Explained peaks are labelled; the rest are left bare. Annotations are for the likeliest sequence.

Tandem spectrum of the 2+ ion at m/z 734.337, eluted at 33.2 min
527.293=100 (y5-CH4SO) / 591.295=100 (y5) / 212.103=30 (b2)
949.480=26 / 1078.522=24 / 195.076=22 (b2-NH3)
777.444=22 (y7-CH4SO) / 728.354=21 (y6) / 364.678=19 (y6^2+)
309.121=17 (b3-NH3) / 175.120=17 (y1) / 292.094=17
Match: NPNEGDLHPM(+15.99)ATR
Certainty: 90%
Competing matches: none
Modifications: oxidation on M10
Explained intensity: 84%
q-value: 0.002
Protein match: Glutathione S-transferase (CHLRE_01g044700v5, A0A2K3E7M3)
Organism: Chlamydomonas reinhardtii
Measured neutral mass: 1466.659 Da
Residues the ladder does not order: N1-P2, N3-L7, P9-T12

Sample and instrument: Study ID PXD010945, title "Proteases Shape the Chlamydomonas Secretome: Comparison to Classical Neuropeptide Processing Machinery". The sample originates from Chlamydomonas reinhardtii. Sample details: material: soluble secretome of mating gametes; extract: SDS-PAGE gel slice, tryptic digest. Protease for the digest: trypsin. Analysis was carried out on Orbitrap Fusion.